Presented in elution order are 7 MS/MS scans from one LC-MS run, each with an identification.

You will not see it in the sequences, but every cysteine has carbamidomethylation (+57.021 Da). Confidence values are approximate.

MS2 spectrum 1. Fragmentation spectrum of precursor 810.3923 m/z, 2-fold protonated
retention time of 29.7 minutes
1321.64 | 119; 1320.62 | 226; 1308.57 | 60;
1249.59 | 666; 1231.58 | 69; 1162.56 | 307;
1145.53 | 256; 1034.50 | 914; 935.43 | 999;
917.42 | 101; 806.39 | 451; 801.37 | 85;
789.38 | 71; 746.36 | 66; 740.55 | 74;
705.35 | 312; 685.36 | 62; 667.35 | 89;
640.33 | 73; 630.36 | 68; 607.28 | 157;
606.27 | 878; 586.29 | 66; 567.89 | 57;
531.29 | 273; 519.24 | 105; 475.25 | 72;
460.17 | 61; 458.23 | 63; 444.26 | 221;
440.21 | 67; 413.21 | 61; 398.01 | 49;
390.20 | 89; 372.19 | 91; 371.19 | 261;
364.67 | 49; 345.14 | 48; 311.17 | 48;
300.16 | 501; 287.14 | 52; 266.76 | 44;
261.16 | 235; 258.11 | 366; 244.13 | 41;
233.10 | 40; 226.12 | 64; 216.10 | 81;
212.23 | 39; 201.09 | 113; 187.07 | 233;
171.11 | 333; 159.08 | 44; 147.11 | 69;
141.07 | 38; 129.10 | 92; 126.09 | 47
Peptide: LGEASQVETVSEENK, near certain, 99%
PTMs: none; Elemental formula: C66H110N18O29; Explained intensity: 83%; Bond coverage: 13 of 14
Ions assigned: 129.10 y_1-H2O; 141.07 internal-AS-H2O; 147.11 y_1; 159.08 internal-AS; 171.11 b_2; 187.07 internal-GE; 201.09 internal-EA; 216.10 internal-SQ; 244.13 y_2-NH3; 258.11 internal-GEA; 261.16 y_2; 287.14 internal-ASQ; 300.16 b_3; 345.14 internal-GEAS; 371.19 b_4; 372.19 y_3-H2O; 390.20 y_3; 440.21 b_5-H2O; 458.23 b_5; 460.17 internal-SEEN; 519.24 y_4; 586.29 b_6; 606.27 y_5; 667.35 b_7-H2O; 685.36 b_7; 705.35 y_6; 789.38 y_7-NH3; 806.39 y_7; 917.42 y_8-H2O; 935.43 y_8; 1034.50 y_9; 1145.53 y_10-NH3; 1162.56 y_10; 1231.58 y_11-H2O; 1249.59 y_11; 1320.62 y_12

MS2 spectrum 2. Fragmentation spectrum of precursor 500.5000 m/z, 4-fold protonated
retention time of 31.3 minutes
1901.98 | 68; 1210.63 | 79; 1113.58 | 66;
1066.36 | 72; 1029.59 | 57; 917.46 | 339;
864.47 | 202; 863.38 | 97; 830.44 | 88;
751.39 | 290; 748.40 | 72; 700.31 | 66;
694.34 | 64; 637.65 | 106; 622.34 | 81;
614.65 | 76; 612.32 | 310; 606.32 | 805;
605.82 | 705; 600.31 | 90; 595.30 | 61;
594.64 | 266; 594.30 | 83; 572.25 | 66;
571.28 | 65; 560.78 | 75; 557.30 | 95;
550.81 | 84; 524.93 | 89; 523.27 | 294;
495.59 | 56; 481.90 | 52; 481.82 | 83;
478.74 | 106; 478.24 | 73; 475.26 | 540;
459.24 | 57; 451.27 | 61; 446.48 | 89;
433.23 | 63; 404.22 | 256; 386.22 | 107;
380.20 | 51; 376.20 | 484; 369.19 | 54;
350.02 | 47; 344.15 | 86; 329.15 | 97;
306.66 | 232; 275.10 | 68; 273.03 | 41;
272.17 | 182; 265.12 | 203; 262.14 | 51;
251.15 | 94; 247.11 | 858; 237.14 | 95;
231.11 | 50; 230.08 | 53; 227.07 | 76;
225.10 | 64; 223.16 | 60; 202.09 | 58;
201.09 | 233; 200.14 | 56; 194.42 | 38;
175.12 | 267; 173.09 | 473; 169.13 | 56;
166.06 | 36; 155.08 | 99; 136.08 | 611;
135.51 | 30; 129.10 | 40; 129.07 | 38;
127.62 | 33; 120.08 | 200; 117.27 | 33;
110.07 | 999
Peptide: AEQVSHHPPVSAFHVSNR, very likely, 90%
PTMs: none; Elemental formula: C87H131N29O26; Explained intensity: 54%; Bond coverage: 12 of 17
Ions assigned: 110.07 H immonium; 120.08 F immonium; 173.09 a_2; 175.12 y_1; 201.09 b_2; 225.10 internal-SH; 237.14 internal-HV; 306.66 y_5++; 329.15 b_3; 376.20 y_3; 380.20 y_6++; 404.22 y_11+++; 459.24 y_8++; 475.26 y_4; 495.59 y_13+++; 557.30 y_10++; 594.30 y_5-H2O; 595.30 y_5-NH3; 600.31 y_16+++; 605.82 y_11++; 606.32 y_11++ isotope; 612.32 y_5; 694.34 b_13++; 830.44 y_7; 917.46 y_8; 1113.58 y_10; 1210.63 y_11

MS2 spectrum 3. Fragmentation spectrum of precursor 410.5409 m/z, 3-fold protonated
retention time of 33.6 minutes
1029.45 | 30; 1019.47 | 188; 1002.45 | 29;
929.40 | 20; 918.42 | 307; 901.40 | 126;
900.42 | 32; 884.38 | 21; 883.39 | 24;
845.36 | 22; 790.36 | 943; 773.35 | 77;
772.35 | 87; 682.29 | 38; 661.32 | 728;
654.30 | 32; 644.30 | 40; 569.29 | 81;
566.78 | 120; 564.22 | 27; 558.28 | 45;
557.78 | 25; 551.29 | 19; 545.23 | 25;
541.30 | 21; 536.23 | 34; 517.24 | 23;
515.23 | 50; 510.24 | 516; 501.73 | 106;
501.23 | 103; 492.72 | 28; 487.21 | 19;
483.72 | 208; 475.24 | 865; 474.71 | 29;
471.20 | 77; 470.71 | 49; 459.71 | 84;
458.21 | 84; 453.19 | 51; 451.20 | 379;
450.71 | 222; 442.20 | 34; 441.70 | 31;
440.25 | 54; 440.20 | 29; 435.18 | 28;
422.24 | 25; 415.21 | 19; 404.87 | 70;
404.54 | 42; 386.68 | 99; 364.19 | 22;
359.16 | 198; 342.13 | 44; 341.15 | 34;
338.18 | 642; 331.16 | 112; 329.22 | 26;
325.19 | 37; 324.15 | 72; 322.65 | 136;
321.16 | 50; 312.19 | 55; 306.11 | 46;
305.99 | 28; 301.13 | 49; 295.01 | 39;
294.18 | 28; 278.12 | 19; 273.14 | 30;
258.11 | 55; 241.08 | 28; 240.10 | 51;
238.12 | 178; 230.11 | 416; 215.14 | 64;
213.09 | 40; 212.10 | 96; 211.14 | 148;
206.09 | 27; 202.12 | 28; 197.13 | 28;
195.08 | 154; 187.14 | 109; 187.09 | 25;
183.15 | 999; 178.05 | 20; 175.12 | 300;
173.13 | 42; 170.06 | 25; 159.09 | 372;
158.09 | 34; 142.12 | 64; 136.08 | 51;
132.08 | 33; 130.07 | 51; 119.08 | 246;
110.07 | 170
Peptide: PITQEWHYR, near certain, 99%
PTMs: none; Elemental formula: C57H80N16O15; Explained intensity: 82%; Bond coverage: 8 of 8
Ions assigned: 110.07 H immonium; 136.08 Y immonium; 158.09 y_1-NH3; 159.09 W immonium; 175.12 y_1; 183.15 a_2; 187.14 internal-IT-CO; 197.13 internal-IT-H2O; 202.12 internal-TQ-CO; 211.14 b_2; 212.10 internal-TQ-H2O; 215.14 internal-IT; 230.11 internal-TQ; 238.12 y_3++; 240.10 internal-QE-H2O; 258.11 internal-QE; 273.14 internal-HY-CO; 294.18 b_3-H2O; 301.13 internal-HY; 312.19 b_3; 321.16 y_2-NH3; 322.65 y_4-NH3++; 331.16 y_4++; 338.18 y_2; 341.15 internal-TQE-H2O; 359.16 internal-TQE; 386.68 y_5-H2O++; 404.54 prec-H2O+++; 422.24 b_4-H2O; 435.18 internal-EWH-H2O; 440.25 b_4; 450.71 y_6-H2O++; 451.20 y_6-NH3++; 453.19 internal-EWH; 458.21 y_3-NH3; 459.71 y_6++; 475.24 y_3; 487.21 internal-WHY; 501.23 y_7-H2O++; 501.73 y_7-H2O++ isotope; 510.24 y_7++; 541.30 a_5; 545.23 internal-TQEW; 551.29 b_5-H2O; 557.78 y_8-H2O++; 566.78 y_8++; 569.29 b_5; 644.30 y_4-NH3; 661.32 y_4; 772.35 y_5-H2O; 790.36 y_5; 900.42 y_6-H2O; 901.40 y_6-NH3; 918.42 y_6; 1002.45 y_7-NH3; 1019.47 y_7

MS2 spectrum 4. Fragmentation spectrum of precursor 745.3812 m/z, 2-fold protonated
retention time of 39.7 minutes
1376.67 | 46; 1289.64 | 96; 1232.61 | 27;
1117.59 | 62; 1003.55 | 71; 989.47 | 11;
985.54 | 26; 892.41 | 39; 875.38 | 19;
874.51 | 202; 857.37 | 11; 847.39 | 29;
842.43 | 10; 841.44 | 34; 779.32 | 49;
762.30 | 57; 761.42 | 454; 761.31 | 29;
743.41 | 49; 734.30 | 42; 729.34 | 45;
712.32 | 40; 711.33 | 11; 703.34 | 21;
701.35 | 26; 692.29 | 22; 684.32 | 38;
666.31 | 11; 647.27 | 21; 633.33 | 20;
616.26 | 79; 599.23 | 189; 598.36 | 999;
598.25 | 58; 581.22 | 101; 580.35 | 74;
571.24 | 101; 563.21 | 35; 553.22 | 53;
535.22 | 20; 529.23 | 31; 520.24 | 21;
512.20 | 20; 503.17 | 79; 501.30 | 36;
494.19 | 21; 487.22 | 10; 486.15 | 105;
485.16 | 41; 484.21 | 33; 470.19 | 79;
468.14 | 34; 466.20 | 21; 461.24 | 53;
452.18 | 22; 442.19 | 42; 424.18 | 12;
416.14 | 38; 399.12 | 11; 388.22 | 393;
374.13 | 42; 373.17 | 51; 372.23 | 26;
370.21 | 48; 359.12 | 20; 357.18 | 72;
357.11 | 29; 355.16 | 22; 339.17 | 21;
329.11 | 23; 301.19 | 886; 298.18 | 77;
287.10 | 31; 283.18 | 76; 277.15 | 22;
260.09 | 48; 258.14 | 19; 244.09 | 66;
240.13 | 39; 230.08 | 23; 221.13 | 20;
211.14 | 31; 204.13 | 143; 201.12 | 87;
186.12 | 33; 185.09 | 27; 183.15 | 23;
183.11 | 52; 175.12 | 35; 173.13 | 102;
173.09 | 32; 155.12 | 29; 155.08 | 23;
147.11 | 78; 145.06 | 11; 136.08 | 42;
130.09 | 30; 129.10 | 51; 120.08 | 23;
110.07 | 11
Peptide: LSGDNELYPLSPGK, near certain, 99%
PTMs: none; Elemental formula: C66H104N16O23; Explained intensity: 80%; Bond coverage: 13 of 13
Ions assigned: 129.10 y_1-H2O; 130.09 y_1-NH3; 136.08 Y immonium; 145.06 internal-SG; 147.11 y_1; 155.08 internal-PG; 173.13 a_2; 183.11 b_2-H2O; 183.15 internal-PL-CO; 185.09 internal-SP; 186.12 y_2-H2O; 201.12 b_2; 204.13 y_2; 211.14 internal-PL; 230.08 internal-DN; 240.13 b_3-H2O; 244.09 internal-NE; 258.14 b_3; 260.09 internal-SGD; 277.15 internal-LY; 283.18 y_3-H2O; 287.10 internal-GDN; 298.18 internal-PLS; 301.19 y_3; 339.17 internal-NEL-H2O; 355.16 b_4-H2O; 357.18 internal-NEL; 359.12 internal-DNE; 370.21 y_4-H2O; 373.17 b_4; 374.13 internal-SGDN; 388.22 y_4; 416.14 internal-GDNE; 461.24 internal-YPLS; 470.19 b_5-NH3; 487.22 b_5; 501.30 y_5; 520.24 internal-NELY; 580.35 y_6-H2O; 598.25 b_6-H2O; 598.36 y_6; 599.23 b_6-NH3; 616.26 b_6; 701.35 a_7; 711.33 b_7-H2O; 712.32 b_7-NH3; 729.34 b_7; 743.41 y_7-H2O; 761.42 y_7; 874.51 y_8; 875.38 b_8-NH3; 892.41 b_8; 985.54 y_9-H2O; 989.47 b_9; 1003.55 y_9; 1117.59 y_10; 1232.61 y_11; 1289.64 y_12; 1376.67 y_13

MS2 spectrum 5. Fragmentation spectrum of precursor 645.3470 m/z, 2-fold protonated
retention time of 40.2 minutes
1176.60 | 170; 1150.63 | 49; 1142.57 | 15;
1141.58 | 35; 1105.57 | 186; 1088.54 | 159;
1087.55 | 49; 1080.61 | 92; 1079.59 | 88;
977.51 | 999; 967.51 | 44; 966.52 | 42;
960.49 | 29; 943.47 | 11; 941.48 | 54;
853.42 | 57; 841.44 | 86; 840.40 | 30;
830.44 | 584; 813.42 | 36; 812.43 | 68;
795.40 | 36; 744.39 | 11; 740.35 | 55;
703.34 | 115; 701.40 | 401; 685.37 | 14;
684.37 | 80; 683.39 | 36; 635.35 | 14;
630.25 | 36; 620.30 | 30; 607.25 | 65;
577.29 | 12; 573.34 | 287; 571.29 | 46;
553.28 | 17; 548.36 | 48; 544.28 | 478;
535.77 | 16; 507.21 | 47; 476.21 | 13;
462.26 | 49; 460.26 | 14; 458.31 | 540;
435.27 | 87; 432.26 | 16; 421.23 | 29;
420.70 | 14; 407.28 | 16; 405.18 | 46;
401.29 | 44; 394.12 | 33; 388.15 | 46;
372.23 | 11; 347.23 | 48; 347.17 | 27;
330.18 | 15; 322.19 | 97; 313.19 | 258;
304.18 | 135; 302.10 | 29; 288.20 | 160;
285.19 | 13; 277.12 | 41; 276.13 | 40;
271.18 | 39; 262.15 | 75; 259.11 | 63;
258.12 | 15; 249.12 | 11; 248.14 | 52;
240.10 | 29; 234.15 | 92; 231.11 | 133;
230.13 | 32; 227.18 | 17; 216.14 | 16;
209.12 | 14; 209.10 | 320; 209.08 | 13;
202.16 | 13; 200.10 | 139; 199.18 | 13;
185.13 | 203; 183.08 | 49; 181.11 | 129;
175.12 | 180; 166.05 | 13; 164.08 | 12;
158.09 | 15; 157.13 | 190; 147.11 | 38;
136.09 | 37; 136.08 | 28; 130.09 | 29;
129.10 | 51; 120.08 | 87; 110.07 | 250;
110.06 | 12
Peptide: IAQFEQDGILR, near certain, 99%
PTMs: none; Elemental formula: C57H92N16O18; Explained intensity: 65%; Bond coverage: 10 of 10
Ions assigned: 120.08 F immonium; 157.13 a_2; 158.09 y_1-NH3; 175.12 y_1; 185.13 b_2; 199.18 internal-IL-CO; 200.10 internal-AQ; 227.18 internal-IL; 248.14 internal-QF-CO; 249.12 internal-FE-CO; 259.11 internal-FE-H2O; 271.18 y_2-NH3; 276.13 internal-QF; 277.12 internal-FE; 285.19 a_3; 288.20 y_2; 313.19 b_3; 347.17 internal-AQF; 401.29 y_3; 405.18 internal-QFE; 432.26 a_4; 458.31 y_4; 460.26 b_4; 476.21 internal-AQFE; 544.28 y_9-H2O++; 553.28 y_9++; 571.29 b_5-H2O; 573.34 y_5; 683.39 y_6-H2O; 684.37 y_6-NH3; 701.40 y_6; 812.43 y_7-H2O; 830.44 y_7; 960.49 y_8-NH3; 977.51 y_8; 1087.55 y_9-H2O; 1088.54 y_9-NH3; 1105.57 y_9; 1176.60 y_10

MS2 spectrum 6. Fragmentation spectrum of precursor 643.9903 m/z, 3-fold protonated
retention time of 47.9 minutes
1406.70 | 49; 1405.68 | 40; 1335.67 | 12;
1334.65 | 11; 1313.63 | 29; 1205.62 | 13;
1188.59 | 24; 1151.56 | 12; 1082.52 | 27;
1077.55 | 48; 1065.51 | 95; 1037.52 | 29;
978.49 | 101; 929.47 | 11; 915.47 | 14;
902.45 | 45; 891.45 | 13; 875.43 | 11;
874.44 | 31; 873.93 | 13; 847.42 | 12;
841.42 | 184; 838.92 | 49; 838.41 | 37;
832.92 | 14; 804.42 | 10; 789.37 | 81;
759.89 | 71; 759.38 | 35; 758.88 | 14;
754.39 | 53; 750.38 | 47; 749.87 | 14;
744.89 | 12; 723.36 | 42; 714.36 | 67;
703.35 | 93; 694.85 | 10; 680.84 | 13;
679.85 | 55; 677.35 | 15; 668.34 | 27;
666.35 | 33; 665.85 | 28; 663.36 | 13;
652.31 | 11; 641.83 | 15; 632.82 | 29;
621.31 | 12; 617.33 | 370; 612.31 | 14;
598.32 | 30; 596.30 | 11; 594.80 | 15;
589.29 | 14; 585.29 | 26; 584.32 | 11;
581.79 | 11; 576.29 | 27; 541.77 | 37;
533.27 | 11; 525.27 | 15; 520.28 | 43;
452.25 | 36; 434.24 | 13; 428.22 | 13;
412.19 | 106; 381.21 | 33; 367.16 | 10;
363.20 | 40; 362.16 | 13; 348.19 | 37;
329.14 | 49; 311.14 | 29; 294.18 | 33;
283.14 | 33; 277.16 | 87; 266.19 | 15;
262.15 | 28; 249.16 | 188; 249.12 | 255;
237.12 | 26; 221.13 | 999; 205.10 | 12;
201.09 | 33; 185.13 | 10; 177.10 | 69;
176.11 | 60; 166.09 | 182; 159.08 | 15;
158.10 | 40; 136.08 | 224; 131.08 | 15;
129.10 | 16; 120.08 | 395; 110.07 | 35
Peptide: TFYIAEQVSHHPPVSAF, near certain, 99%
PTMs: none; Elemental formula: C91H128N22O25; Explained intensity: 74%; Bond coverage: 13 of 16
Ions assigned: 110.07 H immonium; 120.08 F immonium; 131.08 internal-SA-CO; 136.08 Y immonium; 159.08 internal-SA; 166.09 y_1; 185.13 internal-IA; 201.09 internal-AE; 221.13 a_2; 237.12 y_2; 249.12 b_2; 249.16 internal-YI-CO; 277.16 internal-YI; 283.14 internal-FY-CO; 294.18 internal-PPV; 311.14 internal-FY; 329.14 internal-AEQ; 348.19 internal-YIA; 362.16 internal-SHH; 381.21 internal-PPVS; 412.19 b_3; 428.22 internal-AEQV; 452.25 internal-PPVSA; 520.28 y_5; 525.27 b_4; 594.80 y_11-NH3++; 596.30 b_5; 617.33 y_6; 703.35 y_13++; 754.39 y_7; 759.89 y_14++; 838.41 b_15-H2O++; 838.92 b_15-NH3++; 841.42 y_15++; 847.42 b_15++; 873.93 b_16-H2O++; 891.45 y_8; 978.49 y_9; 1077.55 y_10; 1188.59 y_11-NH3; 1205.62 y_11; 1313.63 b_11; 1334.65 y_12; 1335.67 y_12 isotope; 1405.68 y_13

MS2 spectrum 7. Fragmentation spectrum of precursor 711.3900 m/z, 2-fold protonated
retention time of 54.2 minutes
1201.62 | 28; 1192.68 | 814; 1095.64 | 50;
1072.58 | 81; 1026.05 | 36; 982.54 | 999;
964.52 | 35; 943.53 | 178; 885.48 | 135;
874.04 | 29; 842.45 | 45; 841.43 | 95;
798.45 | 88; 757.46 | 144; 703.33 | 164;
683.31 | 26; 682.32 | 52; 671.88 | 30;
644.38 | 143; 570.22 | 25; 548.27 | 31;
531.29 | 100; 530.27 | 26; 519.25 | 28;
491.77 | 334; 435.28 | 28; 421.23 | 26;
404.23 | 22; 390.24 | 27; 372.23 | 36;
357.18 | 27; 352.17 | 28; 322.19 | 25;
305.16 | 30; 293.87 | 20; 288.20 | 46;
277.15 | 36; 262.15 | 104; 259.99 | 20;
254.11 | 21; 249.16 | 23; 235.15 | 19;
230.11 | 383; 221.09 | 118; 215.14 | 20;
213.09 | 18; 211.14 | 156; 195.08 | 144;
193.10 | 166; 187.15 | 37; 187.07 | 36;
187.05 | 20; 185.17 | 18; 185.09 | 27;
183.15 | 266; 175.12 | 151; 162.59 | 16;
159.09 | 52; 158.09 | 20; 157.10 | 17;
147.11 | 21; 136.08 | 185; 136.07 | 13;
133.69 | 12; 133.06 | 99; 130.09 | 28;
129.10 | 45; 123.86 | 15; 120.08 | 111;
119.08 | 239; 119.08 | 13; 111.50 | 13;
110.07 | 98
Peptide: TQPLPSSYLIFR, very likely, 90%
PTMs: none; Elemental formula: C67H104N16O18; Explained intensity: 57%; Bond coverage: 7 of 11
Ions assigned: 120.08 F immonium; 136.08 Y immonium; 157.10 internal-PS-CO; 158.09 y_1-NH3; 175.12 y_1; 183.15 internal-PL-CO; 185.09 internal-PS; 211.14 internal-PL; 213.09 b_2-NH3; 230.11 b_2; 249.16 internal-YL-CO; 277.15 internal-YL; 305.16 y_2-NH3; 322.19 y_2; 390.24 internal-YLI; 435.28 y_3; 491.77 y_8++; 548.27 internal-PSSYL; 798.45 y_6; 885.48 y_7; 982.54 y_8; 1192.68 y_10

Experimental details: Taxonomy: Homo sapiens. Ions fragmented via HCD.